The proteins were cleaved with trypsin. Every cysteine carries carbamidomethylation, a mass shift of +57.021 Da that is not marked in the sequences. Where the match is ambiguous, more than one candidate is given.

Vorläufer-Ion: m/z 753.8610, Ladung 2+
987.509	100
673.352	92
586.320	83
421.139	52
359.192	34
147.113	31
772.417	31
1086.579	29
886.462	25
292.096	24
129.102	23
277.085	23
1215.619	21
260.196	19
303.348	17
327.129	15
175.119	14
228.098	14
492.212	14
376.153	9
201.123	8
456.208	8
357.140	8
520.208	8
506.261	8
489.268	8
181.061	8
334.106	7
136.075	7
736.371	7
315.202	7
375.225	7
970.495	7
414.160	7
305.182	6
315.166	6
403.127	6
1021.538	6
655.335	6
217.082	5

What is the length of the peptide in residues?
Peptide length = 14 residues.

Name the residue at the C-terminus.
Residue: lysine (K).

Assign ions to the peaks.
147.113 → y1
260.196 → y2
375.225 → y3
489.268 → y4
586.320 → y5
673.352 → y6
772.417 → y7
886.462 → y8
987.509 → y9
1086.579 → y10
1215.619 → y11
292.096 → b3
421.139 → b4
520.208 → b5
129.102 → y1-H2O
655.335 → y6-H2O
228.098 → b3-CH4SO
357.140 → b4-CH4SO
403.127 → b4-H2O
456.208 → b5-CH4SO
492.212 → a5
201.123 → internal VT
277.085 → internal M[Oxidation]E
315.166 → internal VTN
327.129 → internal PND
334.106 → internal GM[Oxidation]E
376.153 → internal M[Oxidation]EV
414.160 → internal SPND

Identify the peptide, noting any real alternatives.
SGM[Oxidation]EVTNVSPNDLK
Assignment confidence: high

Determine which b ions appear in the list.
b3, b4 and b5.